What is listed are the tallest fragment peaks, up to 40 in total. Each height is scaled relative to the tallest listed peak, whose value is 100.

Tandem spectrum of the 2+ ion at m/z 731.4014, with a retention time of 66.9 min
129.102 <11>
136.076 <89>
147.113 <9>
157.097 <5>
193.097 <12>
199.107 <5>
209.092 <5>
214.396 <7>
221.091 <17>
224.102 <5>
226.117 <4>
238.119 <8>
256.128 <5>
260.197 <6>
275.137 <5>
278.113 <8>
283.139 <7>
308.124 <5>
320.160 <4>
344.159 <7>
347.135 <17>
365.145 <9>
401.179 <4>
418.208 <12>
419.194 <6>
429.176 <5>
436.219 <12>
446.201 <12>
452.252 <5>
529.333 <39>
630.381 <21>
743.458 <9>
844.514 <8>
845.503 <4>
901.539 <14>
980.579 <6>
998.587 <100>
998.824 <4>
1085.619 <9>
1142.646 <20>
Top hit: VGYGSPGTITPTALK
Match probability: 0.99
Competing matches: none found
Molecular formula: C66H108N16O21
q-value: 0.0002
Protein match: AMP-dependent synthetase/ligase domain-containing protein (PANT1444_LOCUS4087, A0A7S0E8W3)
Residues: 315-329
Peak assignments: 147.113 [y1], 260.197 [y2], 529.333 [y5], 630.381 [y6], 743.458 [y7], 844.514 [y8], 901.539 [y9], 998.587 [y10], 1085.619 [y11], 1142.646 [y12], 157.097 [b2], 320.160 [b3], 980.579 [y10-H2O], 446.201 [b5-H2O], 129.102 [a2], 193.097 [internal GY-CO], 199.107 [internal TP], 221.091 [internal GY], 238.119 [internal PGT-H2O], 256.128 [internal PGT], 278.113 [internal GYG], 308.124 [internal YGS], 365.145 [internal GYGS], 136.076 [imm(Y)]

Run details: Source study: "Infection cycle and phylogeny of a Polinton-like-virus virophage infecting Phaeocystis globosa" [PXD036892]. Proteolytic enzyme: trypsin. Fragmented by HCD.